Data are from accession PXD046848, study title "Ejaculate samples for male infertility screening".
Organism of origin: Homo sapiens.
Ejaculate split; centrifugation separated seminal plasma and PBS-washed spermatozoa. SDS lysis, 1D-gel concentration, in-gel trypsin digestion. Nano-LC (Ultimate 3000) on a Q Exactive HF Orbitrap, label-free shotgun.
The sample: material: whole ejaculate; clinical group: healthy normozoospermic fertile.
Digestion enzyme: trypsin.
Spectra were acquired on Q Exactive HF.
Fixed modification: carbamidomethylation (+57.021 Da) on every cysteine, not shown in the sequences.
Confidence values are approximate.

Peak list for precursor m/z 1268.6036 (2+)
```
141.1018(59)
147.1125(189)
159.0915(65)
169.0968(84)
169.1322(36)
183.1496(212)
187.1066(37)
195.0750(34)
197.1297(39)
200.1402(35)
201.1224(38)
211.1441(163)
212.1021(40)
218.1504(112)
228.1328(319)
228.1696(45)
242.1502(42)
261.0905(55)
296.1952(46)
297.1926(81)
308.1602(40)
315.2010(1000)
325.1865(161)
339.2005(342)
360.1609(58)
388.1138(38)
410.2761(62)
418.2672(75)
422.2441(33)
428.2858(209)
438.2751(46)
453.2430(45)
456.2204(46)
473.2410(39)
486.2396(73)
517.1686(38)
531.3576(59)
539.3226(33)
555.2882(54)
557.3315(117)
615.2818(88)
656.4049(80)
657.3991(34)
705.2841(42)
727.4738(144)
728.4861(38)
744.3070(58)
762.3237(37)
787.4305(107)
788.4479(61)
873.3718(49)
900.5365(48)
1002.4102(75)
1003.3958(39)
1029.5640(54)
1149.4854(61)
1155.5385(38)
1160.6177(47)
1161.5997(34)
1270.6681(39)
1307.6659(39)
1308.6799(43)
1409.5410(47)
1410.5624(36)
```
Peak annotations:
- 141.1018: int(PA-CO)
- 147.1125: y1
- 169.0968: int(PA)
- 183.1496: int(PL-CO)
- 200.1402: a2
- 201.1224: y2-NH3
- 211.1441: int(PL)
- 212.1021: int(NP)
- 218.1504: y2
- 228.1328: b2
- 242.1502: int(LQ)
- 261.0905: int(ME)
- 297.1926: a3
- 308.1602: b3-NH3
- 315.2010: y3
- 325.1865: b3
- 339.2005: int(PLQ)
- 360.1609: int(MVE)
- 410.2761: y4-H2O
- 428.2858: y4
- 438.2751: b4
- 453.2430: int(NPLQ)
- 473.2410: int(EIMV)
- 486.2396: int(PLQM[+15.9949])
- 539.3226: y5-H2O
- 557.3315: y5
- 615.2818: int(PLQM[+15.9949]E)
- 656.4049: y6
- 787.4305: y7
- 900.5365: y8
- 1029.5640: y9
- 1160.6177: y10
- 1307.6659: y11
- 1308.6799: y11 isotope
Proposed peptide: INPLQM[+15.9949]EEEEFMEIMVEIPAK - high
Calculated monoisotopic mass: 2535.1947 Da | Precursor error: -0.8 ppm | Share of listed intensity explained: 74% | Neutral mass: 2535.193 Da